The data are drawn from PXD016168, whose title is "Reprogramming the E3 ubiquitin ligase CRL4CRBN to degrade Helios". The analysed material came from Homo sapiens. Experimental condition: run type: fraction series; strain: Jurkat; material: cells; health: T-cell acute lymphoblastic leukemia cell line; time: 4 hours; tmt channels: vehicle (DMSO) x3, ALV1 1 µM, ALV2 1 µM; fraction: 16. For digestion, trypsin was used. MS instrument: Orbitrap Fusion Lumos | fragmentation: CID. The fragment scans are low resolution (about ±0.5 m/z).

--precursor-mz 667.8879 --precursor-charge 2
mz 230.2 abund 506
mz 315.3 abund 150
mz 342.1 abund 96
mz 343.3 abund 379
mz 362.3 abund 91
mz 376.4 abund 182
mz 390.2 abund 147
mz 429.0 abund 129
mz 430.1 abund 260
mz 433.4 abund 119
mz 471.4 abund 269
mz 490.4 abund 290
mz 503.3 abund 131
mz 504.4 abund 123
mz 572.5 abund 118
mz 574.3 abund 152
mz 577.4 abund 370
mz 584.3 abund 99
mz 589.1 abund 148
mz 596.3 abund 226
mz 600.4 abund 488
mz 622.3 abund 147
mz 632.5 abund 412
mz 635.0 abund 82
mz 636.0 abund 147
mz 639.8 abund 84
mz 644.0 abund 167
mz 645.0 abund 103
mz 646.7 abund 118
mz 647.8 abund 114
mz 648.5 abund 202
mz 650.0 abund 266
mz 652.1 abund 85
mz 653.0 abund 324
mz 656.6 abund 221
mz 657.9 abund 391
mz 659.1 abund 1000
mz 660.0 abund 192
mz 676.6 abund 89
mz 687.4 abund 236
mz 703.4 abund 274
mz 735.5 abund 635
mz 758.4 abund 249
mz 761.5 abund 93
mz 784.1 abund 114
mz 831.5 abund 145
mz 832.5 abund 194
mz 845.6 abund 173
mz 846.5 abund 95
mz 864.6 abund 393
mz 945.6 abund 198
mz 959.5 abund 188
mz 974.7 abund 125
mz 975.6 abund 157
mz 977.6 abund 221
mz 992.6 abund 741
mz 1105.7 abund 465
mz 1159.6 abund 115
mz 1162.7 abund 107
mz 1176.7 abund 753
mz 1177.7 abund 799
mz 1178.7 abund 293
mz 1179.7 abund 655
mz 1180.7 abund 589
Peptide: [TMT6plex]-LQESASGGK[TMT6plex]
ID confidence: almost certain
Competing matches: none
Modified residues: a TMT 6/10/11-plex tag on the N-terminus and a TMT 6/10/11-plex tag on K9; Calculated mass: 1333.7607 Da; Precursor mass error: +0.4 ppm; Intensity explained: 38%; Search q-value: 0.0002; Protein match: Isoform 6 of Lymphoid enhancer-binding factor 1 (LEF1, Q9UJU2-6); Protein positions: 355-363; Species: Homo sapiens; Precursor neutral mass: 1333.761 Da
Peaks accounted for:
mz 230.2 abund 506 [?]
mz 315.3 abund 150 [a_1]
mz 342.1 abund 96 [?]
mz 343.3 abund 379 [b_1]
mz 362.3 abund 91 [?]
mz 376.4 abund 182 [y_1]
mz 390.2 abund 147 [?]
mz 429.0 abund 129 [?]
mz 430.1 abund 260 [?]
mz 433.4 abund 119 [y_2]
mz 471.4 abund 269 [b_2]
mz 490.4 abund 290 [y_3]
mz 503.3 abund 131 [?]
mz 504.4 abund 123 [?]
mz 572.5 abund 118 [a_3]
mz 574.3 abund 152 [?]
mz 577.4 abund 370 [y_4]
mz 584.3 abund 99 [?]
mz 589.1 abund 148 [?]
mz 596.3 abund 226 [?]
mz 600.4 abund 488 [b_3]
mz 622.3 abund 147 [?]
mz 632.5 abund 412 [?]
mz 635.0 abund 82 [?]
mz 636.0 abund 147 [?]
mz 639.8 abund 84 [?]
mz 644.0 abund 167 [?]
mz 645.0 abund 103 [?]
mz 646.7 abund 118 [?]
mz 647.8 abund 114 [?]
mz 648.5 abund 202 [y_5]
mz 650.0 abund 266 [?]
mz 652.1 abund 85 [?]
mz 653.0 abund 324 [?]
mz 656.6 abund 221 [?]
mz 657.9 abund 391 [?]
mz 659.1 abund 1000 [precursor-H2O²⁺]
mz 660.0 abund 192 [?]
mz 676.6 abund 89 [?]
mz 687.4 abund 236 [b_4]
mz 703.4 abund 274 [?]
mz 735.5 abund 635 [y_6]
mz 758.4 abund 249 [b_5]
mz 761.5 abund 93 [?]
mz 784.1 abund 114 [?]
mz 831.5 abund 145 [?]
mz 832.5 abund 194 [?]
mz 845.6 abund 173 [b_6]
mz 846.5 abund 95 [b_6 M+1]
mz 864.6 abund 393 [y_7]
mz 945.6 abund 198 [?]
mz 959.5 abund 188 [b_8]
mz 974.7 abund 125 [?]
mz 975.6 abund 157 [?]
mz 977.6 abund 221 [?]
mz 992.6 abund 741 [y_8]
mz 1105.7 abund 465 [?]
mz 1159.6 abund 115 [?]
mz 1162.7 abund 107 [?]
mz 1176.7 abund 753 [?]
mz 1177.7 abund 799 [?]
mz 1178.7 abund 293 [?]
mz 1179.7 abund 655 [?]
mz 1180.7 abund 589 [?]